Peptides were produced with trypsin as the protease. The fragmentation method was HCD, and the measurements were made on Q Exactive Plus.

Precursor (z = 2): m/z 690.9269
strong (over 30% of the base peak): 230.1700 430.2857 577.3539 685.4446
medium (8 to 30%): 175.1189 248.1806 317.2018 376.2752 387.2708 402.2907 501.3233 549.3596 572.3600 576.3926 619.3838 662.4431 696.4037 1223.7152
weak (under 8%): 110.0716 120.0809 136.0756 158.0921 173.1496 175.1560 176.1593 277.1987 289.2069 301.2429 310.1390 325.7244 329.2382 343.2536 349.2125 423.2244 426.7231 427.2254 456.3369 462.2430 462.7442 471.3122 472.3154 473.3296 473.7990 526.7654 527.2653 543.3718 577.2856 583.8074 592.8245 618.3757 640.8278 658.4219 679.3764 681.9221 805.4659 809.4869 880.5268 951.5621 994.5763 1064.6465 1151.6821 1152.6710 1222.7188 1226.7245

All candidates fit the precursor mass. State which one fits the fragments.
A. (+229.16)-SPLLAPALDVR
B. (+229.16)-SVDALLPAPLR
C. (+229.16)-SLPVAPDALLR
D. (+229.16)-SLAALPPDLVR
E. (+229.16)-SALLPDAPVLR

Best fit: D
Matched b and y fragment ions: 3 for A, 3 for B, 6 for C, 13 for D and 7 for E.

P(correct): 0.99
Peak assignments: y1 at 175.1189, y3 at 387.2708, y6 at 696.4037, y7 at 809.4869, y8 at 880.5268, y9 at 951.5621, y10 at 1064.6465, b1 at 317.2018, b2 at 430.2857, b3 at 501.3233, b4 at 572.3600, b5 at 685.4446, b8 at 994.5763, y1-NH3 at 158.0921, y6-NH3 at 679.3764, a1 at 289.2069, a2 at 402.2907, a3 at 473.3296, prec-H2O^2 at 681.9221, int(PPD) at 310.1390, int(LPPD) at 423.2244, cleaved tag at 230.1700